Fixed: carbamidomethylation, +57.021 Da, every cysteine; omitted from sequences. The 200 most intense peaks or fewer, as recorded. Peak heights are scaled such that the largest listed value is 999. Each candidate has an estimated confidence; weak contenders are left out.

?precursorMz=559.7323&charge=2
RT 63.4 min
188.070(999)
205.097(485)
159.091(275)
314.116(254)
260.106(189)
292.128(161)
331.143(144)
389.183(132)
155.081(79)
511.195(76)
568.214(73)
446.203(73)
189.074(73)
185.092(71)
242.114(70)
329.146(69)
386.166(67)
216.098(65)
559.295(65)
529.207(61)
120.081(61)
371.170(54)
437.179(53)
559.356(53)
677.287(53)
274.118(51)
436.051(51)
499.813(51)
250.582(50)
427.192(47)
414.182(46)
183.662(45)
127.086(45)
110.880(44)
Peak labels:
y1 +W 205.097
y2 +S 292.128
y3 +P 389.183
y4 +G 446.203
y7 +SGS 677.287
b3 +[Gln->pyro-Glu]-QAM 314.116
b5 +QS 529.207
y2-18 274.118
y3-18 371.170
b5-18 511.195
b6-18 568.214
a2 155.081
internal PS 185.092
internal QS 216.098
internal SGP 242.114
internal MQ 260.106
internal SGPS 329.146
internal AMQ 331.143
imm W 159.091
Likeliest peptide: [Gln->pyro-Glu]-QAMQSGSGPSW
Conf.: almost certain, 99%
Other possibilities: -
Modified residues: cyclisation to pyroglutamate on the N-terminus
Chemical formula: C47H67N13O17S
Theoretical neutral mass: 1117.4499 Da
Precursor error: +0.2 ppm
Matched intensity: 58%
Bond coverage: 7 of 10
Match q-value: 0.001
Order not shown by the fragments: Q1-M3, G6-S7

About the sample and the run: Recorded for this sample: organism: Brassica napus; material: rapeseed protein isolate; extract: alkaline extraction, acid precipitation, soluble at pH 7.2, ultrafiltration 3 kDa. Proteins were subjected to digestion with trypsin. Precursors were fragmented using HCD; instrument: Orbitrap Exploris 480.